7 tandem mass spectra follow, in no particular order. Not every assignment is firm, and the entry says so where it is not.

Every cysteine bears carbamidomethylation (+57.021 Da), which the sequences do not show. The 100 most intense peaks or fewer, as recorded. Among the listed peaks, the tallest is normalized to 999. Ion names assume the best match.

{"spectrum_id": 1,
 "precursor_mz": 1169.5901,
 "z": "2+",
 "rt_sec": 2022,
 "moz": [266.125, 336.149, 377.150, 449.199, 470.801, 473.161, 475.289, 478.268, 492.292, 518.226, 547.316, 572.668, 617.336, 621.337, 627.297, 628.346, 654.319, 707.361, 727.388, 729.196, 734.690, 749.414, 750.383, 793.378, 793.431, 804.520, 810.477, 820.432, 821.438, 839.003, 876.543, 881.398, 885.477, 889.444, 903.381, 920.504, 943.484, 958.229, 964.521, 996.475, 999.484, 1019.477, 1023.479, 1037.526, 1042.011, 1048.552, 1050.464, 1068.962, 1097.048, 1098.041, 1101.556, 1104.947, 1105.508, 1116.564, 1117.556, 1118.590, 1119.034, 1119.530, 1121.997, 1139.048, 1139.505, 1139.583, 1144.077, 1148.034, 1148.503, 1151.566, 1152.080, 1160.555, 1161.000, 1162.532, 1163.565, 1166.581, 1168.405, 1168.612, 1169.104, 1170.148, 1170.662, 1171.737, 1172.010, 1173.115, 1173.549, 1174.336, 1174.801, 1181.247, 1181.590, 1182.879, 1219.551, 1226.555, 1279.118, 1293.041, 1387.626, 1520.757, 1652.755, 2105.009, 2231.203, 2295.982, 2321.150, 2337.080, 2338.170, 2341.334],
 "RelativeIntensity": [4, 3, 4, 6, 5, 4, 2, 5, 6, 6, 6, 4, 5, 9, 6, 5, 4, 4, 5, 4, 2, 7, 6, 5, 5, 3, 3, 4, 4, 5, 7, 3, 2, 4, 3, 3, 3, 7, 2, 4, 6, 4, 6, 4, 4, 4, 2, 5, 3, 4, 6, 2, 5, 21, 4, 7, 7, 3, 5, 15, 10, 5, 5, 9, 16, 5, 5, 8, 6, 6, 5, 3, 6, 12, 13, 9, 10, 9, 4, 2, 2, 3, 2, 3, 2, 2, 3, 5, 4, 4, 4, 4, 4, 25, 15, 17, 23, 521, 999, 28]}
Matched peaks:
mz,ion
2338.17,prec
2105.01,b18
621.34,b5
492.29,b4
1163.57,b10
996.48,b17^2
266.13,b2
820.43,b7
1048.55,b9
475.29,y4
Candidates, best first:
1) HQILEQAVEDYAETVHQLSK, tentative

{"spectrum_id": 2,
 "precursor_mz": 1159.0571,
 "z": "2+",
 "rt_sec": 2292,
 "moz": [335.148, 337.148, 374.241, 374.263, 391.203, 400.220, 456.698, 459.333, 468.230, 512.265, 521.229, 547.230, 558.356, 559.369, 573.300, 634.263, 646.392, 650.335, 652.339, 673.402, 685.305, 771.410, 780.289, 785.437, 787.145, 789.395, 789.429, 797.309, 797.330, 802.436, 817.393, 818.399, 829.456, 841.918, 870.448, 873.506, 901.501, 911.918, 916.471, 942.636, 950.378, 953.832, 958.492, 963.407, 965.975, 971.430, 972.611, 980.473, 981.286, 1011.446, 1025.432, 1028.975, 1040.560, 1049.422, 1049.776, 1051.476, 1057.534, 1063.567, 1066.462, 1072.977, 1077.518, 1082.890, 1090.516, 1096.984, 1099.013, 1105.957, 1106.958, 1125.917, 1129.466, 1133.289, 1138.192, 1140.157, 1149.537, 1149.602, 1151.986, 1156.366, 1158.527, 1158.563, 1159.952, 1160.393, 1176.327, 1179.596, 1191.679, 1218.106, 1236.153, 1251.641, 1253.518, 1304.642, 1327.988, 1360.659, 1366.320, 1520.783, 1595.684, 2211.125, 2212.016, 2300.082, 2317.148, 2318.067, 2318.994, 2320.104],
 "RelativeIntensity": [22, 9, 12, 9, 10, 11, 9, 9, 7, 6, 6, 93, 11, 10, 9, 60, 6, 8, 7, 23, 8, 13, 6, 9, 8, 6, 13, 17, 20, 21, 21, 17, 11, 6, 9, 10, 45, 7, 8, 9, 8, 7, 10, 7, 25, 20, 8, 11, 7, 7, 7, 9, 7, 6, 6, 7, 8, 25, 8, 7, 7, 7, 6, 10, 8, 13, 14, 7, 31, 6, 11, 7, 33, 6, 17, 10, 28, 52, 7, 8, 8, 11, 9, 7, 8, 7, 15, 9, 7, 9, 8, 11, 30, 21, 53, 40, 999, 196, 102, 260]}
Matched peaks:
mz,ion
547.23,y4
634.26,y5
901.50,b8
673.40,b6
335.15,y2
802.44,b7
797.33,y6
1253.52,y10
374.24,b3
558.36,b5
1520.78,b13
873.51,a8
1028.98,y17^2
963.41,y16-18^2
780.29,y6-17
Candidates, best first:
1) LFLLADEVYQDNVYSPDCR, good

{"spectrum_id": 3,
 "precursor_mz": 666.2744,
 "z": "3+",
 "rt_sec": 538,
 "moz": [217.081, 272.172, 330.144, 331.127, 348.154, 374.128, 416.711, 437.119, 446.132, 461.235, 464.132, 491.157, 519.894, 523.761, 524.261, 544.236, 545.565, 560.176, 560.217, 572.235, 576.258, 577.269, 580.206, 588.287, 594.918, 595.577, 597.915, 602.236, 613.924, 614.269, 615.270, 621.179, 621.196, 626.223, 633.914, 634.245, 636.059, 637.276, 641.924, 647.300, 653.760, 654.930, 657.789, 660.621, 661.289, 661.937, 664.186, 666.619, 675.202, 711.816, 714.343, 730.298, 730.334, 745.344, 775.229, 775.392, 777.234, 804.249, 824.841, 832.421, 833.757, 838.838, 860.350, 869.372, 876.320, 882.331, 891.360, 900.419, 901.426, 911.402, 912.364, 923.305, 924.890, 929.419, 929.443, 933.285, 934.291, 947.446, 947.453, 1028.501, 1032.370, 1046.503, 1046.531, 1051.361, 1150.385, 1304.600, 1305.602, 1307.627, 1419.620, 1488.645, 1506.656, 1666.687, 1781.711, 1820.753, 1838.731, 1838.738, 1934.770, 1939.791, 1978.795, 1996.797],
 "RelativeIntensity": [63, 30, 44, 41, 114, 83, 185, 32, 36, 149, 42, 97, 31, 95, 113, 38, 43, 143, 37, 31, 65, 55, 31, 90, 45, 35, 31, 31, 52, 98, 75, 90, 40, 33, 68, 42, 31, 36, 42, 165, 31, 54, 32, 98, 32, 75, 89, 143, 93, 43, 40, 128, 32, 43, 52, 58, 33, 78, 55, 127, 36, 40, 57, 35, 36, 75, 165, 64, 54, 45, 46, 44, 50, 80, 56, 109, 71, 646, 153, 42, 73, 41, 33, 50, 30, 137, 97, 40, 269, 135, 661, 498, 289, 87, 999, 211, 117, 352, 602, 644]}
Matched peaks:
mz,ion
1838.73,y18
1506.66,y15
947.45,y10
1996.80,prec
1666.69,y16
1939.79,y19
1781.71,y17
1419.62,y14
416.71,y9^2
647.30,y7
891.36,y17^2
461.24,y5
560.18,b6-18
1304.60,y13
1488.65,y15-18
832.42,y9
524.26,y11^2 M+1
933.29,b9-18
491.16,b5
1305.60,y13 M+1
523.76,y11^2
675.20,b7-18
588.29,y12^2
1820.75,y18-18
804.25,b8-18
1032.37,b10-18
934.29,b9-18 M+1
576.26,y6
775.39,y8
929.44,y10-18
824.84,y16-18^2
1028.50,y11-18
331.13,b4
1046.50,y11
Candidates, best first:
1) GTGDCSDEEVDGKADGADAK, firm

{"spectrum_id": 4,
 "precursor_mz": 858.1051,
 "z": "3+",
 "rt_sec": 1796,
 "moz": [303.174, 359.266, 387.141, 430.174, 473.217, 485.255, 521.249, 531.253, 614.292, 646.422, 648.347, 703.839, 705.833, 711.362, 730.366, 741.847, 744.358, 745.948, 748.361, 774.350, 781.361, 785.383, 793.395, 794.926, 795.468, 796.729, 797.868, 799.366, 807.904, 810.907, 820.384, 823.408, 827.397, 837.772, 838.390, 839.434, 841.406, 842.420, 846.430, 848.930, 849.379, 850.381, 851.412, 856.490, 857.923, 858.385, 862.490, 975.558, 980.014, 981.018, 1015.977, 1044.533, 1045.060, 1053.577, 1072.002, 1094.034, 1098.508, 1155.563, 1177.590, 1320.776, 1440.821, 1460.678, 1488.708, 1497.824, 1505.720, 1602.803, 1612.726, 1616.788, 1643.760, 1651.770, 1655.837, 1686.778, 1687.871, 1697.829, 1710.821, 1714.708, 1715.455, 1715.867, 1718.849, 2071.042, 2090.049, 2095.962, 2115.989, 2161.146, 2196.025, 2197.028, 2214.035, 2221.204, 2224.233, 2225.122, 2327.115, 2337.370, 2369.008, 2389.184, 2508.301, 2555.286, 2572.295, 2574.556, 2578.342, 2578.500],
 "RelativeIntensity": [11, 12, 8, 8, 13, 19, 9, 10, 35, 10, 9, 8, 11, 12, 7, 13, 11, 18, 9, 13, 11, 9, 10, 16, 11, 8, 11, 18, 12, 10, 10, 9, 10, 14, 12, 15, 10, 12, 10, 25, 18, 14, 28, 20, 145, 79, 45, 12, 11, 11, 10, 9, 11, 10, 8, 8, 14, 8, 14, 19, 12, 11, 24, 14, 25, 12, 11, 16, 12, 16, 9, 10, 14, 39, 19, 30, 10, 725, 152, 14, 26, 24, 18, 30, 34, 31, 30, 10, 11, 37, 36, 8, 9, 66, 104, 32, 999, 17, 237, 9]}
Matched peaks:
mz,ion
2572.30,prec
862.49,y8
2225.12,y19
2327.12,b20
614.29,b5
2196.03,b19-18
2197.03,b19-18 M+1
2214.04,b19
485.26,b4
1710.82,b14
799.37,b13^2
2071.04,y18-17
1098.51,b19-18^2
359.27,y3
1440.82,y13
975.56,y9
1460.68,b12
980.01,y17^2
646.42,y6
1044.53,y18^2
1155.56,b20-17^2
796.73,y20^3
Candidates, best first:
1) ALYHEEIEM[Oxidation]LQSHISETSVIVK, good

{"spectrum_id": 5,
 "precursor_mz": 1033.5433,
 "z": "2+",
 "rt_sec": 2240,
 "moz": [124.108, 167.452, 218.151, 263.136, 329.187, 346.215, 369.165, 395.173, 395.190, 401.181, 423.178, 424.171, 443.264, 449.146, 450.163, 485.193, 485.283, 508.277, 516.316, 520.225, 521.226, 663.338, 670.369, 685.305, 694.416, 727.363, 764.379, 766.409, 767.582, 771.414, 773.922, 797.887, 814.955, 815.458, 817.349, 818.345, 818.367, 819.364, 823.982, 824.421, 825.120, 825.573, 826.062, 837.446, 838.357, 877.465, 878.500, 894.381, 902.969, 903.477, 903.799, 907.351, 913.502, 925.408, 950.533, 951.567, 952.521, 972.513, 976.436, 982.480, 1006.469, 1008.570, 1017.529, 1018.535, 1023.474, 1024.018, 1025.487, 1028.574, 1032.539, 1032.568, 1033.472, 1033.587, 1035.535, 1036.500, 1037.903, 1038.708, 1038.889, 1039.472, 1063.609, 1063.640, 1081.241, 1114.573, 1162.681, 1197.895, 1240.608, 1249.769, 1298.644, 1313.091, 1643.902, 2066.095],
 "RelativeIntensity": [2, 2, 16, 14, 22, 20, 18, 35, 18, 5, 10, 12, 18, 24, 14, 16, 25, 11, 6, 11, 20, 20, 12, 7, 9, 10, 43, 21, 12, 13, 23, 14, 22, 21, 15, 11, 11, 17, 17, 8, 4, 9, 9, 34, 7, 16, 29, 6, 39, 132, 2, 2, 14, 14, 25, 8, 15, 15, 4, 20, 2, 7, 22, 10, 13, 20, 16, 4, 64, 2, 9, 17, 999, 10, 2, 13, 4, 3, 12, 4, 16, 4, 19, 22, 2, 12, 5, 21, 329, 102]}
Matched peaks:
mz,ion
1643.90,y16
395.17,a3
837.45,y8
950.53,y9
773.92,y15^2
329.19,y3-17
766.41,y7
346.22,y3
1162.68,y11
395.19,internal PPEA
218.15,y2
817.35,b7
263.14,b2
1063.61,y10
520.23,b4
423.18,b3
516.32,y5
Candidates, best first:
1) VYCPPEASVLLASYAVQAK, firm

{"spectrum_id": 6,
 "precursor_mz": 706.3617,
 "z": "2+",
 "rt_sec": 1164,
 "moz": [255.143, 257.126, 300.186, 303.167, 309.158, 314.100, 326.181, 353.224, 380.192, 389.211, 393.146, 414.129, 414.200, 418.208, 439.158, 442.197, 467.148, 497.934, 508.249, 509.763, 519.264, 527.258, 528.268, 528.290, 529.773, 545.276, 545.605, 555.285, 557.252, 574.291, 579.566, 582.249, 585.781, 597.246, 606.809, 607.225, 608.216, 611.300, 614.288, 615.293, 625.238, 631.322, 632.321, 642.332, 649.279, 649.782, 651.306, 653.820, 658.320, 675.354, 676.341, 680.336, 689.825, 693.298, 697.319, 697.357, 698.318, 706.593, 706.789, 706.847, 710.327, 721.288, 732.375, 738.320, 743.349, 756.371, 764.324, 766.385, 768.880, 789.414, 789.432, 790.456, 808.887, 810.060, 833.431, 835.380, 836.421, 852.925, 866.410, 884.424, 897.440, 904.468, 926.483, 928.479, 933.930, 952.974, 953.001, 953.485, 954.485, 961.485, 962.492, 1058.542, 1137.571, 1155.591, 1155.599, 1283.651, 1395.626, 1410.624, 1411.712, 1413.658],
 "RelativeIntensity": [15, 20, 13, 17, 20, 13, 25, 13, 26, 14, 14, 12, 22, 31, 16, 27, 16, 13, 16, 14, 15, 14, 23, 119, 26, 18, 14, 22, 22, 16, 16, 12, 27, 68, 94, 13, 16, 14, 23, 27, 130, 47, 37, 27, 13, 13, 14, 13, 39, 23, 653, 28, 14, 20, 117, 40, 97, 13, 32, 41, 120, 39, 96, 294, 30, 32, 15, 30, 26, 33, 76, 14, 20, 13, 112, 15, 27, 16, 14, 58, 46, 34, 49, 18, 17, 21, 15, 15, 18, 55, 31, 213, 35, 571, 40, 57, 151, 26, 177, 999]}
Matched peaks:
mz,ion
1155.59,y13
1058.54,y12
1411.71,prec
528.29,y6
833.43,y9
732.38,y8
606.81,y14^2
884.42,b11
1283.65,y15
961.49,y11
697.36,prec-18^2
658.32,y7-17
1137.57,y13-18
904.47,y10
962.49,y11 M+1
680.34,b9
642.33,y15^2
529.77,y12^2
675.35,y7
309.16,internal GPPG
257.13,b4
508.25,b7
866.41,b11-18
Candidates, best first:
1) GAAGPPGATGFPGAAGR, firm

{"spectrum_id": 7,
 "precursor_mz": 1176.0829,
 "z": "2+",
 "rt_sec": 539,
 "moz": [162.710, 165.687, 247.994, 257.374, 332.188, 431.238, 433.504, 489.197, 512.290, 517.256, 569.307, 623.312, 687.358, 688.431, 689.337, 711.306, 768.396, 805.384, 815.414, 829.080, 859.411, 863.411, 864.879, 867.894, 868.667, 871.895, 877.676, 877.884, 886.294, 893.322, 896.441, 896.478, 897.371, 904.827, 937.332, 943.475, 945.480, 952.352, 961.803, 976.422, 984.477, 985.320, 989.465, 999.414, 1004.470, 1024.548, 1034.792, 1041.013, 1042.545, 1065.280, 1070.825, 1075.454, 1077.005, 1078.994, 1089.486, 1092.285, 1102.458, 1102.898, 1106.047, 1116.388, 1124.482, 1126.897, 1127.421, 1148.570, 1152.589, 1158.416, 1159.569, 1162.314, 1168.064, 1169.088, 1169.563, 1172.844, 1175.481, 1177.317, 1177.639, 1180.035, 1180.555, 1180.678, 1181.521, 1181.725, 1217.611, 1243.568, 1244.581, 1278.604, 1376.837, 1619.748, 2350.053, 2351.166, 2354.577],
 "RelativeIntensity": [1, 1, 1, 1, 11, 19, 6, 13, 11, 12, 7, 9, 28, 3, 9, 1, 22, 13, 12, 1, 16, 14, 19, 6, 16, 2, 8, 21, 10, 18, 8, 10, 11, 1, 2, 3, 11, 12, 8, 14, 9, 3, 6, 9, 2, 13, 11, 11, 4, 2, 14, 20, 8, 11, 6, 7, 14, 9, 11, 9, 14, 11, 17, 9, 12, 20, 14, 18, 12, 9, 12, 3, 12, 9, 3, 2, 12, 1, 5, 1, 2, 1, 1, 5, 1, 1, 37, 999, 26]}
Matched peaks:
mz,ion
2351.17,prec
687.36,y5
768.40,b7
431.24,y3
815.41,y6
1152.59,b10
512.29,b5
1041.01,y16^2
896.48,b8
623.31,b6-17
984.48,y15^2
943.48,y7
Candidates, best first:
1) AAQLQQQQQQQQQQQQQQR, good

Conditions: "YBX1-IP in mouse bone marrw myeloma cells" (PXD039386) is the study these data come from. The biological material was derived from Mus musculus. Sample conditions: material: bone marrow myeloma cells; treatment: immunoprecipitation with anti-YBX1 antibody; extract: YBX1 immunoprecipitate, in-gel trypsin digest. Digestion of the proteins employed trypsin. Fragmentation was carried out by CID, with Q Exactive HF as the instrument.